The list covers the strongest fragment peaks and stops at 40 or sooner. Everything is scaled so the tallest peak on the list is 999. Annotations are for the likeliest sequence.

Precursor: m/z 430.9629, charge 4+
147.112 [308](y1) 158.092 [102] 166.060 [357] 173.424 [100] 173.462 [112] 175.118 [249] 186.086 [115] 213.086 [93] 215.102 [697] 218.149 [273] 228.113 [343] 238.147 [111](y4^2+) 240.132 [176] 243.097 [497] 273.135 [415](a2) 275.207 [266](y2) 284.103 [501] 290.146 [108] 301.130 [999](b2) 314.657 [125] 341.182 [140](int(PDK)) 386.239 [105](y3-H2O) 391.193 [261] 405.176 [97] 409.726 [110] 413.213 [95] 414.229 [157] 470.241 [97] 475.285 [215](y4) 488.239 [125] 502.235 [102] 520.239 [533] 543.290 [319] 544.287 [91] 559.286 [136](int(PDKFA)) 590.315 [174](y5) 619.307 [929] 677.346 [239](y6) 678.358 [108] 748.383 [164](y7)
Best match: YHPDKFANASDAEKK [very strong]
PTMs: none | Molecular formula: C76H113N21O25 | Monoisotopic mass: 1719.8216 Da | Intensity explained: 32% | Taxon: Fusobacterium nucleatum | Neutral mass: 1719.822 Da | Order not fixed by the main ion series: Y1-H2, P3-N8, A12-E13

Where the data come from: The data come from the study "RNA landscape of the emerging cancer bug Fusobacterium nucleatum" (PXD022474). Material from Fusobacterium nucleatum subsp. nucleatum ATCC 23726 was analysed. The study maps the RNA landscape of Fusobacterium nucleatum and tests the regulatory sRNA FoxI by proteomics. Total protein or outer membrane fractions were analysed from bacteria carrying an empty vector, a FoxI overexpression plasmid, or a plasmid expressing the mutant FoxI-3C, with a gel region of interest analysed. Experimental condition: strain: ATCC 23726. Proteins were cut into peptides with trypsin. The mass spectrometer used was Orbitrap Fusion, with HCD as the fragmentation method.